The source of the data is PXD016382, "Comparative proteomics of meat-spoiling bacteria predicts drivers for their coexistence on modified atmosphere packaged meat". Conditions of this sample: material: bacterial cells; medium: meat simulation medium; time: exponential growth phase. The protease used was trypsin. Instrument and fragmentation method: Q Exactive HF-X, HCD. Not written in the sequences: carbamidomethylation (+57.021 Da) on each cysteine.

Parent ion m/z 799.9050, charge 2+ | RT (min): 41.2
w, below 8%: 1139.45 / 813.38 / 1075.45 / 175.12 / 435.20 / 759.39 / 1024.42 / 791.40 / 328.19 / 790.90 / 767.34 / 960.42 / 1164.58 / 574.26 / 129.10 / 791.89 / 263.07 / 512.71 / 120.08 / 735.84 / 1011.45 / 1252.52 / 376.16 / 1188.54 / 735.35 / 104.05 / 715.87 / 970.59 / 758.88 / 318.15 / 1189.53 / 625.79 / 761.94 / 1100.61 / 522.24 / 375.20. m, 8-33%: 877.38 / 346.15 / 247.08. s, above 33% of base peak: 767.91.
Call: RYDEVTGETILM(ox)R (prob. 60%) or another sequence or form (prob. 40%)
Observed mass: 1597.795 Da
Assignments: M immonium 104.05 | y1 175.12 | b3 435.20 | b10-17(2+) 574.26 | precursor-18(2+) 790.90 | precursor-17(2+) 791.40 | y10 1164.58